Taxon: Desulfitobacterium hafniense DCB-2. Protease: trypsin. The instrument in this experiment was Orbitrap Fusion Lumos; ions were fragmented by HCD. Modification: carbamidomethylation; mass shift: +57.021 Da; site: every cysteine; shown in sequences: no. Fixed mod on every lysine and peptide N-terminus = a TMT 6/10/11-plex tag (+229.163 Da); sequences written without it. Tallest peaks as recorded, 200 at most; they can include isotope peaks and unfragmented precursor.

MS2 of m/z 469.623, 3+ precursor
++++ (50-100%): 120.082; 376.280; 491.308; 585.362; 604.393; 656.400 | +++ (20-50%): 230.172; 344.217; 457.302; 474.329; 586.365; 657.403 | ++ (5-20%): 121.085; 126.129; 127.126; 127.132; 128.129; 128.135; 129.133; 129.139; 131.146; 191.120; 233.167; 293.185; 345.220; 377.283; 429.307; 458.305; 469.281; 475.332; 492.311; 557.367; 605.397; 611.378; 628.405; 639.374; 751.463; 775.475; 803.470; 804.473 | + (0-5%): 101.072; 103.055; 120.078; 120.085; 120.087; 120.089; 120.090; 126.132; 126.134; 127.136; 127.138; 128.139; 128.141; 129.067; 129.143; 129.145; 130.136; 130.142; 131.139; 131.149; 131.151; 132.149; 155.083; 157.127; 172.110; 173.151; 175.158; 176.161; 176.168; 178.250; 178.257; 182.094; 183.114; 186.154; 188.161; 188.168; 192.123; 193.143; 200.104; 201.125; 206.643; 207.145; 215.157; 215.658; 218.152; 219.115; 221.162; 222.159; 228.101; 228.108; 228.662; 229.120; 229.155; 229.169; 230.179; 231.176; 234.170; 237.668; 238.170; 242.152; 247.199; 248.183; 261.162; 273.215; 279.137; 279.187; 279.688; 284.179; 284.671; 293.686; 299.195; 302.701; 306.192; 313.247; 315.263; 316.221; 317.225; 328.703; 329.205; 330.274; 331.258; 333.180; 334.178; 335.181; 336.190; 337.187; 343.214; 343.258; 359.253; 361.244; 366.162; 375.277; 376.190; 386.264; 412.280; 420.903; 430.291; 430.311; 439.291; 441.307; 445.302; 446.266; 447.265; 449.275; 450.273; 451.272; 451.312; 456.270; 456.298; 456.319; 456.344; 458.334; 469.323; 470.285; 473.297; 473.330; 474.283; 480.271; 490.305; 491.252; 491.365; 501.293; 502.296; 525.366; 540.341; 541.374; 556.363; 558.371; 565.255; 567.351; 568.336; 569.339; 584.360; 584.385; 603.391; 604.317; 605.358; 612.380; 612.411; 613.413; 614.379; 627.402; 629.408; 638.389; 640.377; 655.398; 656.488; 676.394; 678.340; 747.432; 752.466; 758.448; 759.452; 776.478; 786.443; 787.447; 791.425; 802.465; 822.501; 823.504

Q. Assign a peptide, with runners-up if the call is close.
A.
* NLQAFLDK - 99%

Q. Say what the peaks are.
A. 585.362 (b3+), 491.308 (y2+), 120.082 (immonium F), 656.400 (b4+), 376.280 (y1+), 604.393 (y3+), 457.302 (b2+), 344.217 (b1+), 230.172 (cleaved tag), 586.365 (b3+ isotope), 657.403 (b4+ isotope), 131.146 (reporter), 492.311 (y2+ isotope), 126.129 (reporter), 628.405 (a4+), 129.139 (reporter), 605.397 (y3+ isotope), 429.307 (a2+), 128.135 (reporter), 557.367 (a3+), 127.126 (reporter), 127.132 (reporter), 129.133 (reporter), 803.470 (b5+), 128.129 (reporter), 751.463 (y4+), 458.305 (b2+ isotope), 775.475 (a5+), 377.283 (y1+ isotope), 233.167 (internal-FL-CO), 804.473 (b5+ isotope), 191.120 (internal-AF-CO), 345.220 (b1+ isotope), 639.374 (b4-NH3+), 822.501 (y5+), 629.408 (a4+ isotope), 752.466 (y4+ isotope), 130.136 (reporter), 130.142 (reporter), 316.221 (a1+), 776.478 (a5+ isotope), 131.139 (reporter), 568.336 (b3-NH3+), 558.371 (a3+ isotope), 101.072 (immonium Q), 823.504 (y5+ isotope), 473.297 (y2-H2O+), 786.443 (b5-NH3+), 430.311 (a2+ isotope), 640.377 (b4-NH3+ isotope), 231.176 (cleaved tag isotope), 219.115 (internal-AF), 201.125 (internal-LD-CO), 359.253 (y1-NH3+), 242.152 (internal-LQ), 229.120 (internal-LD), 787.447 (b5-NH3+ isotope), 261.162 (internal-FL), 474.283 (y2-NH3+), 569.339 (b3-NH3+ isotope), 234.170 (internal-FL-CO isotope), 131.149 (reporter), 128.139 (reporter), 302.701 (y3++), 317.225 (a1+ isotope), 131.151 (reporter), 132.149 (reporter isotope), 126.132 (reporter), 439.291 (b2-H2O+), 192.123 (internal-AF-CO isotope), 128.141 (reporter), 129.143 (reporter), 129.145 (reporter), 126.134 (reporter), 638.389 (b4-H2O+), 200.104 (internal-QA), 127.136 (reporter), 127.138 (reporter), 567.351 (b3-H2O+), 376.190 (internal-FLD), 172.110 (internal-QA-CO)

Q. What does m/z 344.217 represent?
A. m/z 344.217 corresponds to b1+, i.e. the first residue (N), charge 1+.

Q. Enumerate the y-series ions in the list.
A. y1, y2, y3, y4 and y5.

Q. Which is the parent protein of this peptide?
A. Rhodanese domain protein (Dhaf_1513, B8FP40), residues 149 to 156.